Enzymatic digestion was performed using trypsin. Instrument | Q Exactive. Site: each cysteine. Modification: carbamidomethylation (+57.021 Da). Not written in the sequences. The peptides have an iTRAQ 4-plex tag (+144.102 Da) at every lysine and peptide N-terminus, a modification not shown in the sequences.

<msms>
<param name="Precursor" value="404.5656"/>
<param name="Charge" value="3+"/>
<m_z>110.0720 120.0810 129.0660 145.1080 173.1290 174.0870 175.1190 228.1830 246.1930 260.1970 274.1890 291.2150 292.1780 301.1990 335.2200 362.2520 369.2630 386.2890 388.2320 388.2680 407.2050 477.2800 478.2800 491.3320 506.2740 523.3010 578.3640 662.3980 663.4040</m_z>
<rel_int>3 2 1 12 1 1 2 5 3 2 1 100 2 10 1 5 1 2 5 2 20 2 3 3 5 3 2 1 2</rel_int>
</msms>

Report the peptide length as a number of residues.
The peptide is 8 residues long.

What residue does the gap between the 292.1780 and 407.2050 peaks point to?
The interval measures 115.0270 and matches aspartate (D), residue mass 115.0269.

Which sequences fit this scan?
FDVQSSLK (confidence 99%)

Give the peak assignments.
y1 = 291.2150; b2 = 407.2050; whole tag = 145.1080; b3 = 506.2740; a3 = 478.2800; y3 = 491.3320; y4 = 578.3640; b1 = 292.1780; y2-H2O = 386.2890; imm F = 120.0810; y1-NH3 = 274.1890

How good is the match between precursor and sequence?
Using the theoretical m/z of 404.5673, one obtains an error of -4.2 ppm.